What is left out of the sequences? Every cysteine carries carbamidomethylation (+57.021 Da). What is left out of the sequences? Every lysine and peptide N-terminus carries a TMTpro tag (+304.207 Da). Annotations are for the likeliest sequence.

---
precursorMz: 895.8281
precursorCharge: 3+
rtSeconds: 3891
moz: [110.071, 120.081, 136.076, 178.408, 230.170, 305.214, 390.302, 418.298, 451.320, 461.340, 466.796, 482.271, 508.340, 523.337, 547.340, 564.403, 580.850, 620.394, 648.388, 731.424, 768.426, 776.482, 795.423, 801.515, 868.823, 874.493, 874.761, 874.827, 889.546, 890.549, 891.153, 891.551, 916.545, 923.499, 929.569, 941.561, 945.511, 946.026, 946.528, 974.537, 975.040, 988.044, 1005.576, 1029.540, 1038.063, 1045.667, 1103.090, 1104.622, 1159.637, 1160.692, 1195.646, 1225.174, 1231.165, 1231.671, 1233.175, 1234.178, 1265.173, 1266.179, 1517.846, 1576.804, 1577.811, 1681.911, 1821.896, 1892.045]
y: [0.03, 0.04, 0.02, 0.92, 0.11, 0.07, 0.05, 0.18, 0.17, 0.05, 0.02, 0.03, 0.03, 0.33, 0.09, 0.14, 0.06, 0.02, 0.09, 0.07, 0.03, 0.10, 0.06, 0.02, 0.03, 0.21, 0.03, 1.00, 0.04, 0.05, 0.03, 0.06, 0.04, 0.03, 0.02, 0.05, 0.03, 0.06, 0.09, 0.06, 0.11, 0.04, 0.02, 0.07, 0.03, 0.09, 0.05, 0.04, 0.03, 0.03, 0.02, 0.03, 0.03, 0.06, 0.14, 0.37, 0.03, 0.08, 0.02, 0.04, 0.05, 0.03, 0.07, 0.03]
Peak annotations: 451.320 (y1+ +K), 564.403 (y2+ +I), 776.482 (y4+ +PD), 466.796 (y5++ +R), 1045.667 (y6+ +I), 523.337 (y6++), 1160.692 (y7+ +D), 580.850 (y7++), 1517.846 (y10+ +LED), 946.026 (y13++ +PLY), 418.298 (b1+ +L), 547.340 (b2+ +E), 648.388 (b3+ +T), 795.423 (b4+ +M[+15.9949]), 731.424 (b4-CH4SO+), 941.561 (b6-CH4SO+), 1104.622 (b7-CH4SO+), 1576.804 (b11-CH4SO+), 390.302 (a1+), 620.394 (a3+), 874.493 (precursor-CH4SO+++), 482.271 (DIRP internal), 136.076 (immonium Y), 305.214 (cleaved tag), 946.528 (y13++ 13C), 1577.811 (b11-CH4SO+ 13C)
Interpretation: LETM[+15.9949]PLYLEDDIRPDIK
Reliability: high, 99%
Molecular formula: C108[13C]14H199N23[15N]4O37S; Calculated monoisotopic mass: 2684.4592 Da; Bond coverage: 11 of 16; Protein's organism: Homo sapiens; Observed mass: 2684.462 Da

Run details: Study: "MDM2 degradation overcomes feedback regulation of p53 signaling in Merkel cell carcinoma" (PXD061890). The sample derives from Homo sapiens. Enzyme used for proteolysis: trypsin. Fragmentation was carried out by HCD, with Orbitrap Fusion Lumos as the instrument.